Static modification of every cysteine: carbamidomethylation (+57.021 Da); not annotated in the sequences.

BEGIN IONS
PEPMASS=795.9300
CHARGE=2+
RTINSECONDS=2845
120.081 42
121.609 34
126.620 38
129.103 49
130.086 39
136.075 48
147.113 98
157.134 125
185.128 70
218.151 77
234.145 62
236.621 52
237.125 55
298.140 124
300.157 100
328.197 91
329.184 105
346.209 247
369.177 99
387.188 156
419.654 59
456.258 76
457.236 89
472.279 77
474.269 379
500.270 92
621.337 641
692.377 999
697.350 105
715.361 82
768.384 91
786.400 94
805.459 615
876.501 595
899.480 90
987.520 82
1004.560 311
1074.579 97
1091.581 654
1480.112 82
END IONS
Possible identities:
1. ALDSLSQAIAFQQAK (confident, 99%)
Modified residues: none
Formula: C70H115N19O23
Calculated mass: 1589.8413 Da
Error: +2.6 ppm
Source protein: Zinc finger CCHC-type and RNA-binding motif-containing protein 1 (ZCRB1, Q8TBF4)
Position in protein: 163-177
Taxon: Homo sapiens
Neutral mass: 1589.845 Da
Matched peaks:
692.377,y6
1091.581,y10
621.337,y5
805.459,y7
876.501,y8
474.269,y4
1004.560,y9
346.209,y3
387.188,b4
157.134,a2
697.350,b7-18
329.184,y3-17
300.157,b3
369.177,b4-18
147.113,y1
1074.579,y10-17
786.400,b8
500.270,b5
768.384,b8-18
328.197,y3-18
899.480,b9
457.236,y4-17
715.361,b7
987.520,y9-17
218.151,y2
472.279,a5
456.258,y4-18
185.128,b2
129.103,y1-18
120.081,immonium F
130.086,y1-17

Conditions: In terms of species, the sample is from Homo sapiens. Peptides were fragmented with HCD.